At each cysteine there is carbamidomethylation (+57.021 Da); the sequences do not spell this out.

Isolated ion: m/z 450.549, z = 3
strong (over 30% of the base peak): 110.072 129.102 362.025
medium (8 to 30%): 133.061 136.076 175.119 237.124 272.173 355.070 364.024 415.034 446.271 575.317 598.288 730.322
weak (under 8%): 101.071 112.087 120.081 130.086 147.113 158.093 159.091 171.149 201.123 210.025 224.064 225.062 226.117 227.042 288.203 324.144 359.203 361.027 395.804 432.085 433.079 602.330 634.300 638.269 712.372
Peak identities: y1 at 175.119 | y4 at 446.271 | y5 at 575.317 | y6 at 712.372 | b2 at 324.144 | b5 at 638.269 | y1-17 at 158.093 | internal TV at 201.123 | immonium H at 110.072 | immonium R-17 at 112.087 | immonium W at 159.091
Sequence: HWNEAHEATVR - 98%
PTMs: none | Molecular formula: C58H84N20O18 | Calculated mass: 1348.6272 Da | Intensity explained: 42%

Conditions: Enzyme: trypsin. Source instrument: Orbitrap Fusion. The peak lists were processed by MaxQuant, which moves fragments of known charge to their 1+ m/z.